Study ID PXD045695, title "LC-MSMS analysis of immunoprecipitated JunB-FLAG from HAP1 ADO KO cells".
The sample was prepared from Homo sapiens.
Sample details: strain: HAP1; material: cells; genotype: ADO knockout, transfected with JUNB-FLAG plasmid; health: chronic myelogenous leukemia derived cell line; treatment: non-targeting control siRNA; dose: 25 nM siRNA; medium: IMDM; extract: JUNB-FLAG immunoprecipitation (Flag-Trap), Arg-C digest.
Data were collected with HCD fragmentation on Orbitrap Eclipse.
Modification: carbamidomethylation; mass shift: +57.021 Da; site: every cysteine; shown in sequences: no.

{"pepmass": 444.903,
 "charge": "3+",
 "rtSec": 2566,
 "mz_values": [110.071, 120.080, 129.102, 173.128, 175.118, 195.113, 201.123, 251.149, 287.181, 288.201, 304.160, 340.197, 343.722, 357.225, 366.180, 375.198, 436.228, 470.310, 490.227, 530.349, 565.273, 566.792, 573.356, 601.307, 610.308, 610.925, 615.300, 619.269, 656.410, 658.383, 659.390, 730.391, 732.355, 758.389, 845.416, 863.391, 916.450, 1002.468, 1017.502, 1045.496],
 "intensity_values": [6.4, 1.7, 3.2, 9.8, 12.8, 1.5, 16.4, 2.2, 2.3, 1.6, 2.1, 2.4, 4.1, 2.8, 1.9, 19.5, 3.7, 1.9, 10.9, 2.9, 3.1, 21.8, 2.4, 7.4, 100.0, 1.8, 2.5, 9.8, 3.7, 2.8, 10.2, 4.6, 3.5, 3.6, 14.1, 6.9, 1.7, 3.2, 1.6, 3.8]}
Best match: ISLRMIEDAER
ID confidence: firm
Modified residues: none | Protein: Cystathionine beta-synthase (CBS, P35520) | Position in protein: 122-132 | Precursor neutral mass: 1331.687 Da
Assigned peaks:
| m/z | ion |
|---|---|
| 173.13 | a2 |
| 175.12 | y1 |
| 201.12 | b2 |
| 304.16 | y2 |
| 357.23 | int SLR |
| 375.20 | y3 |
| 470.31 | b4 |
| 490.23 | y4 |
| 566.79 | y9 2+ |
| 601.31 | y10-H2O 2+ |
| 610.31 | y10 2+ |
| 619.27 | y5 |
| 732.36 | y6 |
| 863.39 | y7 |
| 1002.47 | y8-NH3 |